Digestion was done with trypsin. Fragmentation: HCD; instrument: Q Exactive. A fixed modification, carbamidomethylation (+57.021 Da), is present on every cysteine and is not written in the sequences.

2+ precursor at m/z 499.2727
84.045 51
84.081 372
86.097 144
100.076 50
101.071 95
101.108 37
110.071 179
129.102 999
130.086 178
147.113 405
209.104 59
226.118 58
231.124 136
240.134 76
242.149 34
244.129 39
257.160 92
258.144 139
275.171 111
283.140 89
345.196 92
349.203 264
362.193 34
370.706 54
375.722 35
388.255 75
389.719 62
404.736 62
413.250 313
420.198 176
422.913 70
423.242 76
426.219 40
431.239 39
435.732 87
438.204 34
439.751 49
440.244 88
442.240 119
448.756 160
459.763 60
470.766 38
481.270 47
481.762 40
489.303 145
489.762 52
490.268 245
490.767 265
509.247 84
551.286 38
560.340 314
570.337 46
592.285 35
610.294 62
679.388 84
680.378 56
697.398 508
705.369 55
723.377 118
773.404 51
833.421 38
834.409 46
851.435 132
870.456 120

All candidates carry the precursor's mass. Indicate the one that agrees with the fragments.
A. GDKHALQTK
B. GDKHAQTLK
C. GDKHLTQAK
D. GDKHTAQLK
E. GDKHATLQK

Answer: E
Ion types: b and y; matched: 11 for A, 11 for B, 10 for C, 11 for D and 16 for E.

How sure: 99%
Peaks accounted for: 147.113 = y1, 275.171 = y2, 388.255 = y3, 489.303 = y4, 560.340 = y5, 697.398 = y6, 349.203 = y6 2+, 413.250 = y7 2+, 470.766 = y8 2+, 438.204 = b4, 509.247 = b5, 610.294 = b6, 723.377 = b7, 362.193 = b7 2+, 851.435 = b8, 426.219 = b8 2+, 129.102 = y1-H2O, 130.086 = y1-NH3, 257.160 = y2-H2O, 258.144 = y2-NH3, 679.388 = y6-H2O, 680.378 = y6-NH3, 404.736 = y7-NH3 2+, 283.140 = b3-H2O, 420.198 = b4-H2O, 592.285 = b6-H2O, 705.369 = b7-H2O, 833.421 = b8-H2O, 834.409 = b8-NH3, 490.268 = p-H2O 2+, 209.104 = int(HA), 242.149 = int(LQ), 244.129 = int(DK), 84.045 = immonium Q-NH3, 84.081 = immonium K-NH3, 86.097 = immonium L/I, 101.071 = immonium Q, 101.108 = immonium K, 110.071 = immonium H, 490.767 = p-H2O 2+ isotope